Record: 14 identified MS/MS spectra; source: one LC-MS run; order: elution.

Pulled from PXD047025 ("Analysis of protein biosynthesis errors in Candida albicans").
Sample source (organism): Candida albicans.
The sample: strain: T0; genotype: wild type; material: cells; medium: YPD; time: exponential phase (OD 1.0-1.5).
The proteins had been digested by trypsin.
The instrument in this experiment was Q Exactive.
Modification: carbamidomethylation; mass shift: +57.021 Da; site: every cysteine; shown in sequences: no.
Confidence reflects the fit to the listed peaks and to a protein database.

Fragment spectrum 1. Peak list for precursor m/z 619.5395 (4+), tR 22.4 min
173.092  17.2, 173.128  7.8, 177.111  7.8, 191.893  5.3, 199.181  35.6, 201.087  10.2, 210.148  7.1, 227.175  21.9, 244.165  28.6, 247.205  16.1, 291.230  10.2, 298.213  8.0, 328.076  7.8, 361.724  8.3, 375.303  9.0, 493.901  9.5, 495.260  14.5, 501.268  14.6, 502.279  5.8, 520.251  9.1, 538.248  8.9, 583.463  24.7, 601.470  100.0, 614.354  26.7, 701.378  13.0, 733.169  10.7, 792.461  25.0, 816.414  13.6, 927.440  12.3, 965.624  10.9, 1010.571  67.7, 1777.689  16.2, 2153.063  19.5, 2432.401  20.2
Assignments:
ion	m/z
y2+ +PK	244.165
y4+ +EQ	501.268
y5+ +L	614.354
y6+ +S	701.378
y7+ +D	816.414
b2+ +AE	201.087
y8-NH3+	927.440
a2+	173.092
Peptide matches: {"AEEEKQEDVKDTEQDSLEQPK": "probable, 90%"}
Error: -0.3 ppm
Taxon: Candida albicans
Observed mass: 2474.129 Da
Residues whose order the peaks leave open: A1-E2, E3-Q14, E18-Q19, P20-K21

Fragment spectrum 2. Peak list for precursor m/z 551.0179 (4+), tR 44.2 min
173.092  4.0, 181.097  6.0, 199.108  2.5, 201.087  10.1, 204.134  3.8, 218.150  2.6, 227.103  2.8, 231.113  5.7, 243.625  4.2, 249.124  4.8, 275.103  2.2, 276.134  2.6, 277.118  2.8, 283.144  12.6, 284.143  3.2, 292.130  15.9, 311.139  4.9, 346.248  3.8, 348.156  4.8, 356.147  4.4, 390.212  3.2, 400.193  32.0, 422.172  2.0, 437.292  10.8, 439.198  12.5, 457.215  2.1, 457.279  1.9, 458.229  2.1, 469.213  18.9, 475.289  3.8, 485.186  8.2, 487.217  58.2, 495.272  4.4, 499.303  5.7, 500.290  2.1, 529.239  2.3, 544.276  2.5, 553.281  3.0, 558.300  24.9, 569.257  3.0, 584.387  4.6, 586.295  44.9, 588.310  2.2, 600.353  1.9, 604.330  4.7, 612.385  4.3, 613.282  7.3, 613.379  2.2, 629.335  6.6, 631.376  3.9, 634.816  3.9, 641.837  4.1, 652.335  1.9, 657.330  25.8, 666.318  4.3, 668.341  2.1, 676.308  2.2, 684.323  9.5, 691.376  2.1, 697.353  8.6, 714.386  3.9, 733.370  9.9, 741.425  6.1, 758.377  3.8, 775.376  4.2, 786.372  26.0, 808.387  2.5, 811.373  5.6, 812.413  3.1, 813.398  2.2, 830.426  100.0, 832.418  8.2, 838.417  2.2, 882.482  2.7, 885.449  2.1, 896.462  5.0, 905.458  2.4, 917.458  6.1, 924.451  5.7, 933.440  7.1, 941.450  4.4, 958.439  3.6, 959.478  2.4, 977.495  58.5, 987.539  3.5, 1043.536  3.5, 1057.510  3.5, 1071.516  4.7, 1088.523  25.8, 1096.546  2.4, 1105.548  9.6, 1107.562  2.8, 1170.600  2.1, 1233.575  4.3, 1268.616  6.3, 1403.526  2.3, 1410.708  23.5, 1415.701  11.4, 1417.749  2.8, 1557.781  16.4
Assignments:
ion	m/z
y2+ +AK	218.150
y3+ +K	346.248
y4+ +E	475.289
y5+ +E	604.330
y6+ +E	733.370
y7+ +P	830.426
y8+ +F	977.495
y9+ +Q	1105.548
y9++	553.281
y10+ +Y	1268.616
y10++	634.816
y11+ +F	1415.701
y13++ +AE	808.387
b4+	400.193
b5+ +S	487.217
b6+ +V	586.295
b7+ +A	657.330
b8+ +E	786.372
b9+ +F	933.440
y4-H2O+	457.279
y7-H2O+	812.413
y7-NH3+	813.398
y8-H2O+	959.478
y9-NH3+	1088.523
y9-H2O++	544.276
b5-H2O+	469.213
a6+	558.300
a7+	629.335
a8+	758.377
AE-CO internal	173.092
PE-CO internal	199.108
AE internal	201.087
PE internal	227.103
EF-CO internal	249.124
QF internal	276.134
EF internal	277.118
FY-CO internal	283.144
YQ internal	292.130
FY internal	311.139
AEF internal	348.156
PEE internal	356.147
FYQ internal	439.198
PEEE internal	485.186
PEEEK internal	613.282
PEEEKA internal	684.323
Peptide matches: {"RAGDSVAEFYQFPEEEKAK": "secure, 99%"}
Error: -0.5 ppm
Taxon: Candida albicans
Observed mass: 2200.042 Da
Residues whose order the peaks leave open: R1-D4, A18-K19

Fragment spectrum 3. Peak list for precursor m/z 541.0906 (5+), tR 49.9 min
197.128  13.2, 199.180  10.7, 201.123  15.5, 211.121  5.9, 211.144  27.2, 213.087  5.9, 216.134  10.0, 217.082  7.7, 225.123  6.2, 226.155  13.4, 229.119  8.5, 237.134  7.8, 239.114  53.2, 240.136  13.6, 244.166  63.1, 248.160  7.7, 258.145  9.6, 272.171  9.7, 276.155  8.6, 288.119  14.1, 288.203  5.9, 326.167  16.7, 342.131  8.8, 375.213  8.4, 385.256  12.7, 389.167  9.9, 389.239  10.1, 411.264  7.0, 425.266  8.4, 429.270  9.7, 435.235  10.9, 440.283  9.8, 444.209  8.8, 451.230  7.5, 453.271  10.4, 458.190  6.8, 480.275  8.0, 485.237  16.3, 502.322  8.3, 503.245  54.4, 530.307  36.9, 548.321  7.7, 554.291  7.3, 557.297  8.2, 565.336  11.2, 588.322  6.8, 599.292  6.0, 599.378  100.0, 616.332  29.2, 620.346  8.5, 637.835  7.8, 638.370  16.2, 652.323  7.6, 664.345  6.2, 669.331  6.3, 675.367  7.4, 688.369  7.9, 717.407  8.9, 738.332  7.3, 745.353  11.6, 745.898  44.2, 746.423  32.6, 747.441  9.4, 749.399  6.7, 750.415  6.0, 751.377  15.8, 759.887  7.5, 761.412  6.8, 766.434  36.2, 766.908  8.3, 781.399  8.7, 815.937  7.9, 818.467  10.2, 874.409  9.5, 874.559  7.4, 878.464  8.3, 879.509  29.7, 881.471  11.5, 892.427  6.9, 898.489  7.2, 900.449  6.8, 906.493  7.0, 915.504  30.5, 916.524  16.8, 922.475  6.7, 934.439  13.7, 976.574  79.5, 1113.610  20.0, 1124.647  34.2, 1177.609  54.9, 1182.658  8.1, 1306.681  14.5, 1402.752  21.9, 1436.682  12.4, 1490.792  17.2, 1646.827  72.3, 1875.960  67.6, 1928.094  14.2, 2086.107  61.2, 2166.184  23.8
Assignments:
ion	m/z
y2+ +PK	244.166
y4+ +PV	440.283
y10+	1177.609
y13++ +NIK	766.908
y16+ +DLD	1875.960
y18+ +PL	2086.107
b2+ +SK	216.134
b5+ +SEA	503.245
b6+ +L	616.332
y2-H2O+	226.155
y8-H2O+	915.504
y10-CH4SO+	1113.610
b5-H2O+	485.237
b6-NH3+	599.292
SEA internal	288.119
DLDN internal	458.190
Peptide matches: {"SKSEALPLDLDNIKPM[Oxidation]DHLQPVPK": "probable, 90%"}
Error: +0.4 ppm
Taxon: Candida albicans
Observed mass: 2700.417 Da
Residues whose order the peaks leave open: S1-K2, S3-A5, P7-L8, D9-D11, N12-K14, P15-Q20, P21-V22, P23-K24

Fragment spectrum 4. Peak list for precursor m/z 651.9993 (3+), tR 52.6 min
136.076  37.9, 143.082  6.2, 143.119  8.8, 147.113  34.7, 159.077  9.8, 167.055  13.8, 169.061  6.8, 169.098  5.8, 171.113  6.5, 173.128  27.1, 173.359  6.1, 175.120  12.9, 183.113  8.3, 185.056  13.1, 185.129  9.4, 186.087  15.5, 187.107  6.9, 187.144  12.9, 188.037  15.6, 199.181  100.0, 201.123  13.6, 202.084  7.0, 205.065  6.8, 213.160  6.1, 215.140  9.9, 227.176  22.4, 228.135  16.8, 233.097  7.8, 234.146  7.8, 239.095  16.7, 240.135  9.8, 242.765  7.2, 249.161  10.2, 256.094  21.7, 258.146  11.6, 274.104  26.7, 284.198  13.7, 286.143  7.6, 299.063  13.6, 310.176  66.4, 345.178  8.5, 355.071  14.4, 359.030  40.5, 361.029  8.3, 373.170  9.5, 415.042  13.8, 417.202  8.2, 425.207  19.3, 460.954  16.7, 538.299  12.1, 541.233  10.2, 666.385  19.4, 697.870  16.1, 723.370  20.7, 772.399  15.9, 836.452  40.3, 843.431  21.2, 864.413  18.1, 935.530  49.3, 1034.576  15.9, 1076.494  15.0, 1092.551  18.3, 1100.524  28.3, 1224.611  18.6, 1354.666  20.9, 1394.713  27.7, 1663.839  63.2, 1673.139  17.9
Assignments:
ion	m/z
y1+ +K	147.113
y2+ +Y	310.176
y3+ +D	425.207
y5+ +KL	666.385
y10+	1224.611
y12+ +GL	1394.713
y12++	697.870
y15++ +GM[Oxidation]E	864.413
b2+ +LI	227.176
b3+ +G	284.198
y9-NH3+	1092.551
a2+	199.181
GLD internal	286.143
imm(Y)	136.076
Peptide matches: {"LIGM[Oxidation]EGLDENSLKLDYK": "secure, 99%"}
Error: -0.2 ppm
Taxon: Candida albicans
Observed mass: 1952.976 Da
Residues whose order the peaks leave open: M4-E5, G6-L7, D8-L12, K13-L14

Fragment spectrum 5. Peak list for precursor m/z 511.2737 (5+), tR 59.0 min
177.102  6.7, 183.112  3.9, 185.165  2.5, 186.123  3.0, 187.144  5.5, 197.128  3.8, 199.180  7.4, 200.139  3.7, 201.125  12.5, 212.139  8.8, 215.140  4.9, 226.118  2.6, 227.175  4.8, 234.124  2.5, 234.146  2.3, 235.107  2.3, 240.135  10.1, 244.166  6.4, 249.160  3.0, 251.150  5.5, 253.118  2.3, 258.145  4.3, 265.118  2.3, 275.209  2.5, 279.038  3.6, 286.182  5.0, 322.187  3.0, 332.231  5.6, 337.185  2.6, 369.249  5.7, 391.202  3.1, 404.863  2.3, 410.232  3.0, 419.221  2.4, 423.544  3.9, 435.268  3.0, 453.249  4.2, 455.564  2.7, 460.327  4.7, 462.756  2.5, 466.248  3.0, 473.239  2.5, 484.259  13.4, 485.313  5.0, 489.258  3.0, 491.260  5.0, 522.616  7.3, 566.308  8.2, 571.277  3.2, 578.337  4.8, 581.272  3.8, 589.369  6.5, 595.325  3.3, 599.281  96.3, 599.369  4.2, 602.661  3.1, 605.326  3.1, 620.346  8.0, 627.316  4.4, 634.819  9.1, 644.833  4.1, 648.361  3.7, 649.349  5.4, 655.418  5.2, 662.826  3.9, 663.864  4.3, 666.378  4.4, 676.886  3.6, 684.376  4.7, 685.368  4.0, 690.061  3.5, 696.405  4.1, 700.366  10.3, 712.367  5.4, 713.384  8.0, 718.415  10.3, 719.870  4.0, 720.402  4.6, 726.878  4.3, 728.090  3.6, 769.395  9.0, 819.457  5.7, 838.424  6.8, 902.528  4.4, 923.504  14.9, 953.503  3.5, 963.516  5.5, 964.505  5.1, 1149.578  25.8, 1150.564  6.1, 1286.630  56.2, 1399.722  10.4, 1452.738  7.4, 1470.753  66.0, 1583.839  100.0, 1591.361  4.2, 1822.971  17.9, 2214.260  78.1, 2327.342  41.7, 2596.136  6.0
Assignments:
ion	m/z
y2+ +KK	275.209
y3+ +G	332.231
y4+ +K	460.327
y5+ +E	589.369
y5+++	197.128
y6+ +E	718.415
y7+ +T	819.457
y7++	410.232
y9+ +GS	963.516
y11+ +GE	1149.578
y12+ +H	1286.630
y13+ +L	1399.722
y13++	700.366
y14+ +A	1470.753
y15+ +L	1583.839
y16+++ +L	566.308
y17+++ +S	595.325
b3+ +[Gln->pyro-Glu]-QPK	337.185
b4+ +F	484.259
b5+ +D	599.281
b6+ +L	712.367
b7+ +G	769.395
y5-H2O++	286.182
y12-H2O++	634.819
y14-H2O+	1452.738
y14-H2O++	726.878
y18-H2O+	1822.971
b4-H2O+	466.248
b5-H2O+	581.272
b8-H2O+	838.424
a6+	684.376
SL-H2O internal	183.112
KG internal	186.123
LL-CO internal	199.180
SL internal	201.125
LL internal	227.175
EK-H2O internal	240.135
LH internal	251.150
EK internal	258.145
ALH internal	322.187
KFD internal	391.202
Peptide matches: {"[Gln->pyro-Glu]-QPKFDLGSLLALHGEGSTEEKGKK": "secure, 99%"}
Error: +1.5 ppm
Taxon: Candida albicans
Observed mass: 2551.332 Da
Residues whose order the peaks leave open: Q1-K3, G14-E15, G16-S17

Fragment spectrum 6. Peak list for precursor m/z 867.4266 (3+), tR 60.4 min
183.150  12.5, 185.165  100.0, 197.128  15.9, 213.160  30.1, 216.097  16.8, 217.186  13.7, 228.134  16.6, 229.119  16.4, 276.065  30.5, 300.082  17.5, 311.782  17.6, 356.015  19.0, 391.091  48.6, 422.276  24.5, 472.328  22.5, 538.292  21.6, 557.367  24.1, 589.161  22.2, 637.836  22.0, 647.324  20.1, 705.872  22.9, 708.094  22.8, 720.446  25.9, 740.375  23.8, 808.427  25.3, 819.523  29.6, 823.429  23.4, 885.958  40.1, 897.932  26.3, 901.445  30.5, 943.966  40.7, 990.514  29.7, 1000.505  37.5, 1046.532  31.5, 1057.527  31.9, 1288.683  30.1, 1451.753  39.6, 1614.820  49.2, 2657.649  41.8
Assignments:
ion	m/z
y3+ +FKK	422.276
y6+ +GQI	720.446
y7+ +V	819.523
y11+	1288.683
y12+ +Y	1451.753
y13+ +Y	1614.820
y15++ +GV	885.958
b2+ +IV	213.160
y17-H2O++	990.514
a2+	185.165
DCD internal	391.091
Peptide matches: {"IVDCDLNGVYYCAHTVGQIFKK": "probable, 90%"}
Error: +0.6 ppm
Taxon: Candida albicans
Observed mass: 2599.258 Da
Residues whose order the peaks leave open: I1-V2, D3-N7, G8-V9, C12-T15, G17-I19, F20-K22

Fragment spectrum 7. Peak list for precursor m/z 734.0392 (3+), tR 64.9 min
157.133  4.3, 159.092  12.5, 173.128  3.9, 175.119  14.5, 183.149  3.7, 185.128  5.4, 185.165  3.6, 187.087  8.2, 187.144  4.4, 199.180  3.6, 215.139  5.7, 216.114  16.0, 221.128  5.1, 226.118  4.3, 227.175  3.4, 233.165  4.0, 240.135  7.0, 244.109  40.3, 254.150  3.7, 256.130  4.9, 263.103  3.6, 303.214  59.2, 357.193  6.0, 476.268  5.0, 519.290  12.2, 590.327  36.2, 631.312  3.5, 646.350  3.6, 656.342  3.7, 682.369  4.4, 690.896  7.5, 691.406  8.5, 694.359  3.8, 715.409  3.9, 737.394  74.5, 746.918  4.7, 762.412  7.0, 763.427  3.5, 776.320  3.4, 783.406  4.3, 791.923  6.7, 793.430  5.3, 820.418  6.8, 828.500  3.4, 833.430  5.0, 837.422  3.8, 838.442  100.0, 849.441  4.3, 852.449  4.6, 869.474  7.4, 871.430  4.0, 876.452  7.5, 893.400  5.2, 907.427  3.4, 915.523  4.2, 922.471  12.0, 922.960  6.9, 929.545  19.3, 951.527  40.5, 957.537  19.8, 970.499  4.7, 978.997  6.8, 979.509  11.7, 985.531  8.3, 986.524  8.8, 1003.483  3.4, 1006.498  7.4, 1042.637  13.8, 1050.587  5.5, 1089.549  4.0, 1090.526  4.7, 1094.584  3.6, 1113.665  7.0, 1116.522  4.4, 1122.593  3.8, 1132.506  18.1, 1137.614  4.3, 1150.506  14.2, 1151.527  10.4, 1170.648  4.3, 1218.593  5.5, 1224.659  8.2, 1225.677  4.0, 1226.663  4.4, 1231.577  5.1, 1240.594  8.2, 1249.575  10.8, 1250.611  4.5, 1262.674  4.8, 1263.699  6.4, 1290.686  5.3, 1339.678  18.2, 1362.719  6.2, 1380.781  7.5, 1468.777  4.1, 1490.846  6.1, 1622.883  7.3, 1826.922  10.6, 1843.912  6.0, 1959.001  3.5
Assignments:
ion	m/z
y1+ +R	175.119
y2+ +K	303.214
y4+ +TD	519.290
y5+ +A	590.327
y6+ +F	737.394
y7+ +T	838.442
y8+ +L	951.527
y8++	476.268
y9+ +V	1050.587
y10+ +S	1137.614
y11+ +S	1224.659
y12+ +D	1339.678
y16+	1843.912
y16++	922.471
y17++ +L	978.997
b2+ +GW	244.109
b3+ +L	357.193
b10+	1150.506
b11+ +V	1249.575
y7-H2O+	820.418
y16-NH3+	1826.922
y17-NH3++	970.499
b10-H2O+	1132.506
b11-H2O+	1231.577
a2+	216.114
LT-CO internal	187.144
LT internal	215.139
FD internal	263.103
imm(W)	159.092
Peptide matches: {"GWLFDNKDSSVLTFATDKR": "secure, 99%"}
Error: -0.1 ppm
Taxon: Candida albicans
Observed mass: 2199.096 Da
Residues whose order the peaks leave open: G1-W2, F4-K7, T16-D17

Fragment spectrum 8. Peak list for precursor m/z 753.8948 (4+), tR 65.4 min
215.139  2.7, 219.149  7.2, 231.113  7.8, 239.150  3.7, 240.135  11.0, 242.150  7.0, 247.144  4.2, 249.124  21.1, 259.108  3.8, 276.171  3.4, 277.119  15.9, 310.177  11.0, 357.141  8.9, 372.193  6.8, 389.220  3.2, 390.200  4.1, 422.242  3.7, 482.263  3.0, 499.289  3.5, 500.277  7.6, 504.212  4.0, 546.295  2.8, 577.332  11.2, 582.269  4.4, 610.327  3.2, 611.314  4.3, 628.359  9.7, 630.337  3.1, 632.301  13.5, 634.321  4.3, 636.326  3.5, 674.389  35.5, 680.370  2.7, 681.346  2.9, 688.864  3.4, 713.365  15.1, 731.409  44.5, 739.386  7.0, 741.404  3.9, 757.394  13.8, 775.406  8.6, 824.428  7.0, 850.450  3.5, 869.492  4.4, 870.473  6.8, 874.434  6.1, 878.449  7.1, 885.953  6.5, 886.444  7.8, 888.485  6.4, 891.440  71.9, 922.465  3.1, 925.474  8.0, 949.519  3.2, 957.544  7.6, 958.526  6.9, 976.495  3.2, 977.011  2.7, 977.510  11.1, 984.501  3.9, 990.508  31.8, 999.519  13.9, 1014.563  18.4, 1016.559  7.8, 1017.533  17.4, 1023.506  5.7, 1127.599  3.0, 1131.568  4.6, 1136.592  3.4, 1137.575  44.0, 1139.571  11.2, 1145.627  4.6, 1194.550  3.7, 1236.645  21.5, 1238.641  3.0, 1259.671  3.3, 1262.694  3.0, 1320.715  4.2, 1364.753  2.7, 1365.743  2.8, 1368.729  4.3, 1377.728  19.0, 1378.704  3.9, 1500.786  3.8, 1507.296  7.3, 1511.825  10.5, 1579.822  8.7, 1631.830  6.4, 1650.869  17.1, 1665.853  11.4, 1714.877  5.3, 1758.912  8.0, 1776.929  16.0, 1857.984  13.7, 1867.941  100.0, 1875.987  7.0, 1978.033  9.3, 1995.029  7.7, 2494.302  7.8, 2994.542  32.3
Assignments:
ion	m/z
y2+ +YK	310.177
y5+ +PGL	577.332
y6+ +P	674.389
y7+ +G	731.409
y8+ +C	891.440
y9+ +V	990.508
y10+ +F	1137.575
y11+ +V	1236.645
y12+ +K	1364.753
y13+ +F	1511.825
y16++ +GSD	885.953
y17+ +P	1867.941
y24++	1368.729
b2+ +EF	277.119
b3+ +L	390.200
b6+ +QKE	775.406
b7+ +L	888.485
b8+ +E	1017.533
b9+ +K	1145.627
b15+	1776.929
b16+ +V	1875.987
y17-H2O++	925.474
y18-H2O+	1978.033
b2-H2O+	259.108
b3-H2O+	372.193
b6-H2O+	757.394
b7-H2O+	870.473
b8-H2O+	999.519
b9-H2O+	1127.599
b15-H2O+	1758.912
b16-H2O+	1857.984
a2+	249.124
VF-CO internal	219.149
LQ internal	242.150
VF internal	247.144
FK internal	276.171
PGSD internal	357.141
FLQ internal	389.220
LQKE internal	499.289
PGSDF internal	504.212
PGSDFK internal	632.301
Peptide matches: {"EFLQKELEKPGSDFKVFVCGPPGLYK": "secure, 99%"}
Error: +1.1 ppm
Taxon: Candida albicans
Observed mass: 3011.550 Da
Residues whose order the peaks leave open: E1-F2, Q4-E6, G11-D13, P22-L24, Y25-K26

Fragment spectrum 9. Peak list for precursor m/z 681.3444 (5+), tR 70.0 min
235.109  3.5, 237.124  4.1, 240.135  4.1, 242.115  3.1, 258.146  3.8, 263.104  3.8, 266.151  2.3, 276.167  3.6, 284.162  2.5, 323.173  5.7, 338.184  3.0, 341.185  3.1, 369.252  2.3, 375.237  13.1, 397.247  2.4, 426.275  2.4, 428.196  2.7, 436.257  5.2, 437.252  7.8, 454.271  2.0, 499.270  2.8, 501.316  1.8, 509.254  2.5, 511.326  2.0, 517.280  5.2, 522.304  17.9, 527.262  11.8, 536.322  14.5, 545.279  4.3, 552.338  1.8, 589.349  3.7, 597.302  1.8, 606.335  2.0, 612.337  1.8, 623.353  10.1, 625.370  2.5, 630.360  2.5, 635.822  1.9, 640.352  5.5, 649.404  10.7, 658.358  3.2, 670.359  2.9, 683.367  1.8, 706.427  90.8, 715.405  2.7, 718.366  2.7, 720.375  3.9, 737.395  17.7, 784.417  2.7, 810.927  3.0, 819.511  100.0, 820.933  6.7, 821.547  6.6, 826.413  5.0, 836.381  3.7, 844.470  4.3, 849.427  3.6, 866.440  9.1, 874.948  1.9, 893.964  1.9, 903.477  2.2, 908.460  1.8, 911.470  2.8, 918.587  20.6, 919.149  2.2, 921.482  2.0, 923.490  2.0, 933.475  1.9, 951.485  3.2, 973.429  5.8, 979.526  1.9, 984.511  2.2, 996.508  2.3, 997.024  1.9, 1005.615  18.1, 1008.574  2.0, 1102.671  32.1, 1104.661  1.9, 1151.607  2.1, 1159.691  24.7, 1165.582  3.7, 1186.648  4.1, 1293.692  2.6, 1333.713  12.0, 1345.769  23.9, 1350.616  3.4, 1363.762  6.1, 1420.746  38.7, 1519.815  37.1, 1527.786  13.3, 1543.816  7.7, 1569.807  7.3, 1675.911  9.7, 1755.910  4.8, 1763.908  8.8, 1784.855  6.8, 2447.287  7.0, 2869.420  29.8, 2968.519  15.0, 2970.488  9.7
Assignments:
ion	m/z
y4+	501.316
y8+	844.470
y10+ +WR	1186.648
y11+ +F	1333.713
y12+ +S	1420.746
y13+ +V	1519.815
y15+ +GV	1675.911
y22+	2447.287
y25+ +DCF	2869.420
y26+ +V	2968.519
y28++ +GI	1569.807
b16+	1784.855
y11-H2O++	658.358
y16-H2O++	893.964
y17-H2O++	951.485
y21-NH3++	1151.607
a2+	237.124
Peptide matches: {"YTGIVDCFKRTAADEGVVSFWRGNTANVIR": "probable, 90%"}
Error: -2.4 ppm
Taxon: Candida albicans
Observed mass: 3401.686 Da
Residues whose order the peaks leave open: Y1-T2, G3-I4, D6-F8, K9-E15, W21-R22, G23-A26, N27-R30

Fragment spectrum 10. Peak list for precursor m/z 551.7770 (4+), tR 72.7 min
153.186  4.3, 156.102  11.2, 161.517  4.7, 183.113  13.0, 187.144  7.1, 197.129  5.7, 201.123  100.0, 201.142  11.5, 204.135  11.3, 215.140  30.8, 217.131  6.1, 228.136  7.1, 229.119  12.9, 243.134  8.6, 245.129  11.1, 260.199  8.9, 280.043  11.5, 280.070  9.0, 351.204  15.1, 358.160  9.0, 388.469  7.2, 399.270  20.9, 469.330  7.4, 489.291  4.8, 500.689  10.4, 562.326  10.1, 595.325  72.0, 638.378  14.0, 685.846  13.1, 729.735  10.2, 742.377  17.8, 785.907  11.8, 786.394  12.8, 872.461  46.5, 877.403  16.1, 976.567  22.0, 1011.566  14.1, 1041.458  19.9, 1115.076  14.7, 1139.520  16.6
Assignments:
ion	m/z
y2+ +GK	204.135
y3+ +F	351.204
y5+ +PF	595.325
y11++	685.846
y12++ +L	742.377
y13++ +S	785.907
b2+ +DI	229.119
b3+ +E	358.160
a2+	201.123
Peptide matches: {"DIEIYSLCEHHLVPFFGK": "probable, 90%"}
Error: +0.8 ppm
Taxon: Candida albicans
Observed mass: 2203.079 Da
Residues whose order the peaks leave open: D1-I2, I4-Y5, C8-V13, P14-F15, G17-K18

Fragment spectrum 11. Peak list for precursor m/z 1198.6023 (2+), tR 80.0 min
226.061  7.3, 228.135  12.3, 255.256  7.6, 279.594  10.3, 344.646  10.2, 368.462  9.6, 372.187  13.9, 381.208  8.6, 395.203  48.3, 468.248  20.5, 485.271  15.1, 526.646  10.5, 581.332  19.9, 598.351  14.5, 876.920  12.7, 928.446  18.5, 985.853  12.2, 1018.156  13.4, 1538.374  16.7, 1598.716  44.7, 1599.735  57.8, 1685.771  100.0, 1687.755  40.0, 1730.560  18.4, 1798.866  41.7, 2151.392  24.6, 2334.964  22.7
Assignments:
ion	m/z
y3+ +GYR	395.203
y8+	928.446
y14+	1598.716
y15+ +S	1685.771
y16+ +I	1798.866
b2+ +NL	228.135
b4+ +SG	372.187
b5+ +L	485.271
b6+ +I	598.351
b5-NH3+	468.248
b6-NH3+	581.332
Peptide matches: {"NLSGLIISPESEVEGYVVDGYR": "probable, 90%"}
Error: -0.3 ppm
Taxon: Candida albicans
Observed mass: 2395.190 Da
Residues whose order the peaks leave open: N1-L2, S3-G4, P9-E14, G15-D19, G20-R22

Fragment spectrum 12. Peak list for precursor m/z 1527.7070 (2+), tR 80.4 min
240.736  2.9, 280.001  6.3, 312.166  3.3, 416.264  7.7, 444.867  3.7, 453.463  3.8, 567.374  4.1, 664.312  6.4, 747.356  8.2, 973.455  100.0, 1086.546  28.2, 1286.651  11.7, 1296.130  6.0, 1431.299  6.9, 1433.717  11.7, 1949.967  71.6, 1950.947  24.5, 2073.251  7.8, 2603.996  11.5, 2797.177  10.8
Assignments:
ion	m/z
y3+ +QLR	416.264
y6+ +SED	747.356
y8+ +PE	973.455
y9+ +I	1086.546
y11+ +TV	1286.651
y12+ +F	1433.717
y17+	1949.967
PSNFAF internal	664.312
Peptide matches: {"LSQYGDDYYPSNFAFTVIPESEDQLR": "probable, 90%"}
Error: +2.1 ppm
Taxon: Candida albicans
Observed mass: 3053.399 Da
Residues whose order the peaks leave open: L1-Y9, P10-A14, T16-V17, P19-E20, S21-D23, Q24-R26

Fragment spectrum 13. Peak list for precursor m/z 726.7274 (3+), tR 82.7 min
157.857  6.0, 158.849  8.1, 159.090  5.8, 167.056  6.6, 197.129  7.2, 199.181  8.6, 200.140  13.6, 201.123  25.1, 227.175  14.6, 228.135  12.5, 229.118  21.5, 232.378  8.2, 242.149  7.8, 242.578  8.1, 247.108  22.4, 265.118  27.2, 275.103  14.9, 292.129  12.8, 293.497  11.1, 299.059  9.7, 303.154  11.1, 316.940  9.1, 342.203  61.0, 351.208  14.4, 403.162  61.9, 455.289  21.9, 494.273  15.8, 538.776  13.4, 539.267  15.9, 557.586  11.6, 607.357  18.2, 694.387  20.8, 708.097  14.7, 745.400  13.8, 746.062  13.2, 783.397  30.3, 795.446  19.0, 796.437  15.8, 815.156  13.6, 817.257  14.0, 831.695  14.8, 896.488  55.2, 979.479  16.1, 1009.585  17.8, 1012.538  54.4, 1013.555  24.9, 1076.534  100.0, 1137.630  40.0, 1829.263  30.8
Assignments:
ion	m/z
y4+	494.273
y5+ +L	607.357
y6+ +S	694.387
y7+ +T	795.446
y8+ +T	896.488
y11+ +GAI	1137.630
b2+ +NL	228.135
b8-NH3+	783.397
a2+	200.140
GAI internal	242.149
Peptide matches: {"NLSTSPLSLQGAITTSLTAFR": "probable, 90%"}
Error: -4.0 ppm
Taxon: Candida albicans
Observed mass: 2177.160 Da
Residues whose order the peaks leave open: N1-L2, S3-Q10, G11-I13, T18-R21

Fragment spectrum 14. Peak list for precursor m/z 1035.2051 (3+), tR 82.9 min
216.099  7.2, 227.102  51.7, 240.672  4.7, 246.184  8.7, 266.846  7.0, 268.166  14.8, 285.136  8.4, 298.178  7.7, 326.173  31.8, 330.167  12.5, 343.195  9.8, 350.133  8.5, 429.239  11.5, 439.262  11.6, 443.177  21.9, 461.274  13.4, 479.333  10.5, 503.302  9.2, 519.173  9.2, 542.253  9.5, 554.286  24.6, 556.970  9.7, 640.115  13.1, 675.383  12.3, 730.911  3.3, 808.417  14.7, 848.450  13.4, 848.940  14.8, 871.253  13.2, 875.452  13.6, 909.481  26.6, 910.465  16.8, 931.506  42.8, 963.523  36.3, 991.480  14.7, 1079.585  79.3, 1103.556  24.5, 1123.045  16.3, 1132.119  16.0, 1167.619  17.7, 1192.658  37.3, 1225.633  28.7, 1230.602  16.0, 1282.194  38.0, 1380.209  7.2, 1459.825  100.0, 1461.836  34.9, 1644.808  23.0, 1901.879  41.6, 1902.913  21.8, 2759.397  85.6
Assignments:
ion	m/z
y2+ +VK	246.184
y7+	808.417
y8+ +T	909.481
y10+ +GL	1079.585
y11+ +I	1192.658
y14+ +PGI	1459.825
y20++	1132.119
y21++ +A	1167.619
b4+	443.177
b5+ +V	542.253
b14+	1644.808
PGI internal	268.166
PEV internal	326.173
PEVL internal	439.262
PEVLD internal	554.286
Peptide matches: {"DTPEVLDAYLKDFHPGIIGLTGTFEQVK": "probable, 90%"}
Error: +0.7 ppm
Taxon: Candida albicans
Observed mass: 3102.593 Da
Residues whose order the peaks leave open: D1-E4, L6-D7, Y9-H14, P15-I17, G19-L20, G22-Q26, V27-K28